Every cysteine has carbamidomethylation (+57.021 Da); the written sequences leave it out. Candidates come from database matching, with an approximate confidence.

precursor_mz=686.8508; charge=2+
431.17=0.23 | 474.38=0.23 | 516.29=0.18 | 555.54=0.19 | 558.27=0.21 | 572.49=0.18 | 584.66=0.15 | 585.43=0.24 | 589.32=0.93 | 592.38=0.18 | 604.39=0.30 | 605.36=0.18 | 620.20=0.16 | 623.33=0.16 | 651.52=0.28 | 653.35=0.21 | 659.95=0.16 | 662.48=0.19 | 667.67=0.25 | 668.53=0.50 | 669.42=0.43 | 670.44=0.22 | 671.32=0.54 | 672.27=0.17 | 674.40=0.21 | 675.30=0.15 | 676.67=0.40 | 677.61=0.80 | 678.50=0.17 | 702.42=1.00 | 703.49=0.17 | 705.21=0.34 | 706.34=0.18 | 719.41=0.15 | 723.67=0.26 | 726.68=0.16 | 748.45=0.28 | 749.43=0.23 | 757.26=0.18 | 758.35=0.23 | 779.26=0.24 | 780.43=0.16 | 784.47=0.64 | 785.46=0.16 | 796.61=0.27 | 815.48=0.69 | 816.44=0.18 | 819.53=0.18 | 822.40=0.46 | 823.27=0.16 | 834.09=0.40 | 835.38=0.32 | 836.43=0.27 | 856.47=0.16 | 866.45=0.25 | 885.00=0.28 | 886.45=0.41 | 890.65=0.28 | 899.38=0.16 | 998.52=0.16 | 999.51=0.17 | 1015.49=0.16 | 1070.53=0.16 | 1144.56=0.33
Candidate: VEEEALIDDLAR
Assignment confidence: high
PTMs: none
Elemental formula: C58H97N15O23
Calculated mass: 1371.6882 Da
Cleavages seen: 7 of 11
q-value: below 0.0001
Residues whose order the peaks leave open: V1-E2, D9-R12
Labelled peaks:
431.17=0.23 ? | 474.38=0.23 y(4) | 516.29=0.18 ? | 555.54=0.19 ? | 558.27=0.21 b(5) | 572.49=0.18 ? | 584.66=0.15 ? | 585.43=0.24 ? | 589.32=0.93 y(5) | 592.38=0.18 ? | 604.39=0.30 ? | 605.36=0.18 ? | 620.20=0.16 ? | 623.33=0.16 ? | 651.52=0.28 ? | 653.35=0.21 b(6)-H2O | 659.95=0.16 ? | 662.48=0.19 ? | 667.67=0.25 ? | 668.53=0.50 ? | 669.42=0.43 ? | 670.44=0.22 ? | 671.32=0.54 b(6) | 672.27=0.17 b(6) iso1 | 674.40=0.21 ? | 675.30=0.15 ? | 676.67=0.40 ? | 677.61=0.80 p-H2O++ | 678.50=0.17 ? | 702.42=1.00 y(6) | 703.49=0.17 y(6) iso1 | 705.21=0.34 ? | 706.34=0.18 ? | 719.41=0.15 ? | 723.67=0.26 ? | 726.68=0.16 ? | 748.45=0.28 ? | 749.43=0.23 ? | 757.26=0.18 ? | 758.35=0.23 ? | 779.26=0.24 ? | 780.43=0.16 ? | 784.47=0.64 b(7) | 785.46=0.16 b(7) iso1 | 796.61=0.27 ? | 815.48=0.69 y(7) | 816.44=0.18 y(7) iso1 | 819.53=0.18 ? | 822.40=0.46 ? | 823.27=0.16 ? | 834.09=0.40 ? | 835.38=0.32 ? | 836.43=0.27 ? | 856.47=0.16 ? | 866.45=0.25 ? | 885.00=0.28 ? | 886.45=0.41 y(8) | 890.65=0.28 ? | 899.38=0.16 b(8) | 998.52=0.16 y(9)-NH3 | 999.51=0.17 ? | 1015.49=0.16 y(9) | 1070.53=0.16 ? | 1144.56=0.33 y(10)

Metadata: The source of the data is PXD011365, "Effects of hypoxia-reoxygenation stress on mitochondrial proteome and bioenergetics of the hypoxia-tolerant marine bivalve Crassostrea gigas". The origin of the sample is Magallana gigas. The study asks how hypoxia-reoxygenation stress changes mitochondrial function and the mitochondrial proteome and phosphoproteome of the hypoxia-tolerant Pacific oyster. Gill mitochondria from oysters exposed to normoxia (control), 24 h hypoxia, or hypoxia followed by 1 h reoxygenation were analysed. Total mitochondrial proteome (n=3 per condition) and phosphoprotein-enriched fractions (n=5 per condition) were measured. Recorded for this sample: material: gill mitochondria; extract: phosphoprotein-enriched mitochondrial proteins. Digestion: trypsin. MS2 resolution: low (0.5 m/z tolerance).